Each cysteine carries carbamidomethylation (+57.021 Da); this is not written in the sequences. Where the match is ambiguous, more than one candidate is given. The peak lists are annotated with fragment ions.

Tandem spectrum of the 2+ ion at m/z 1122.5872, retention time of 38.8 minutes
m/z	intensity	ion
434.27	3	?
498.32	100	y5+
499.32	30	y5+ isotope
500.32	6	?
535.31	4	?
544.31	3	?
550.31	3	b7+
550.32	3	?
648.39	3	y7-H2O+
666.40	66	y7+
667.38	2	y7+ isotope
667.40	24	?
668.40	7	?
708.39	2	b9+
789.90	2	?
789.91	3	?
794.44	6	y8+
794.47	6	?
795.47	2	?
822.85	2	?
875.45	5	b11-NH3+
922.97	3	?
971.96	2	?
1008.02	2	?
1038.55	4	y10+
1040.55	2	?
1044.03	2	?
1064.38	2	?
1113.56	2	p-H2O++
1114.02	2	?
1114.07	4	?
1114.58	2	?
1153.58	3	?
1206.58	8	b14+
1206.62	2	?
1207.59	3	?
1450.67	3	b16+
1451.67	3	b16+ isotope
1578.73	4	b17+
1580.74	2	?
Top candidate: LPGGGPATGPSVTNPFQPAPPATL
Assignment confidence: probable
Modifications: none
Elemental formula: C102H158N26O31
Calculated mass: 2243.1586 Da
Precursor mass error: +0.5 ppm
Explained intensity: 71%
Backbone bonds with an ion: 6 of 23
From protein: Epsin-1 (EPN1, Q9Y6I3)
Position in protein: 505-528
Organism: Homo sapiens
Neutral mass: 2243.160 Da
Order not fixed by the main ion series: L1-A7, T8-G9, P10-N14, P15-F16, P18-A19, P20-L24

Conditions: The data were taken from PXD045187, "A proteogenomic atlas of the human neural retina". Sample from Homo sapiens. Sample conditions: material: neural retina; clinical group: healthy (no visual impairment). Digested with chymotrypsin. Acquisition was done on timsTOF Pro 2. Fragment m/z values are accurate only to about 0.5.